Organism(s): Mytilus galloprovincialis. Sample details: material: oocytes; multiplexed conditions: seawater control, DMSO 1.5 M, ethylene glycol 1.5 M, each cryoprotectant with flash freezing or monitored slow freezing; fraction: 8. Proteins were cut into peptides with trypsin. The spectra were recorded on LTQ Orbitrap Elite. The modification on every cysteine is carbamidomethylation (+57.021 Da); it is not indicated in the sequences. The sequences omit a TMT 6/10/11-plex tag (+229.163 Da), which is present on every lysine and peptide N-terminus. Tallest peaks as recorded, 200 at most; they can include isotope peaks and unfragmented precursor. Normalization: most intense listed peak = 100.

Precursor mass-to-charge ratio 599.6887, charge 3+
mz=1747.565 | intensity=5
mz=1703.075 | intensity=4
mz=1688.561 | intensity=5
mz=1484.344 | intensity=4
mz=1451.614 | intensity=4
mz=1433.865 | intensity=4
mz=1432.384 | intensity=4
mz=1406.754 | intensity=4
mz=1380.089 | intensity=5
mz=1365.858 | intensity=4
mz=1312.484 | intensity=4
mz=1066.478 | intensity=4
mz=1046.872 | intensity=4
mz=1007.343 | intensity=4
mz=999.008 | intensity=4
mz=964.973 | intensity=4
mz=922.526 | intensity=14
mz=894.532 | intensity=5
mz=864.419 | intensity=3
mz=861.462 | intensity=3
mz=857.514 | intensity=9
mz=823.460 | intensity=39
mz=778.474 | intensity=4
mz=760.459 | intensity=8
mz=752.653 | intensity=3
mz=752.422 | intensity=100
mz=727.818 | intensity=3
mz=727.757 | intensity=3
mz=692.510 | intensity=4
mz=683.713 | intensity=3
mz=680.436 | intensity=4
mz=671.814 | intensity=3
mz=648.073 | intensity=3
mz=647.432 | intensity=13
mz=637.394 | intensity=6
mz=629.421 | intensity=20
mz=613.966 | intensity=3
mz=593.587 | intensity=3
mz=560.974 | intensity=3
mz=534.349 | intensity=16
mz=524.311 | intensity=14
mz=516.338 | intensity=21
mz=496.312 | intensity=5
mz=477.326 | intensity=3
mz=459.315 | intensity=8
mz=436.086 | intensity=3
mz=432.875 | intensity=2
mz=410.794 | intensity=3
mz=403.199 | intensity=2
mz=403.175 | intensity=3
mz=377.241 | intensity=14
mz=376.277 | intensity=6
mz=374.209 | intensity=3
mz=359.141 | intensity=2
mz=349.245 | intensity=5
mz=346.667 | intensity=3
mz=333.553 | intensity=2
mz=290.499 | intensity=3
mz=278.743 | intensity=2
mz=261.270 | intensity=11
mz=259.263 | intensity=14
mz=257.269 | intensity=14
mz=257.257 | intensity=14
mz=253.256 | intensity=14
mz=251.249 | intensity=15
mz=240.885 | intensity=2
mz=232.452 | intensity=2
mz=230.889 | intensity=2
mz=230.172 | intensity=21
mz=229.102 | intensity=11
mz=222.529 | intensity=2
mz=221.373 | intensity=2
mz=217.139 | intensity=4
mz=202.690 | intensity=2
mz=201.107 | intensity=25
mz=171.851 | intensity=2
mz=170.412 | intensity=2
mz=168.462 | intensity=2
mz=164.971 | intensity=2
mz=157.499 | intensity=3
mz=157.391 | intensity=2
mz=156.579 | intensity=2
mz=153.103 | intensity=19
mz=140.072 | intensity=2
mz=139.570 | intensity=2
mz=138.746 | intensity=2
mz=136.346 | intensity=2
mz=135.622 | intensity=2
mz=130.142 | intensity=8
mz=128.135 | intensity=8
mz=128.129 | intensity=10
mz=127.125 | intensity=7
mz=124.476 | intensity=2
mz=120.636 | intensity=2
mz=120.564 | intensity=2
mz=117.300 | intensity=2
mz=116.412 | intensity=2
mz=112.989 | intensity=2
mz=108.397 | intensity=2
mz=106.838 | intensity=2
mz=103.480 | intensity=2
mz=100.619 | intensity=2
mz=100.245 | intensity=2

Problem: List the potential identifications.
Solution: FFLDAVPMLGTK (prob. 0.99)

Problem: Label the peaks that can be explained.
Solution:
y1: 376.28
y2: 477.33
y3: 534.35
y4: 647.43
y5: 778.47
b1: 377.24
b2: 524.31
b3: 637.39
b4: 752.42
b5: 823.46
b6: 922.53
y2-H2O: 459.32
y3-H2O: 516.34
y4-H2O: 629.42
y5-H2O: 760.46
y6-H2O: 857.51
a1: 349.25
a2: 496.31
a6: 894.53
internal PM-CO: 201.11
internal PM: 229.10
cleaved tag: 230.17
reporter: 127.13
reporter: 128.13
reporter: 128.14
reporter: 130.14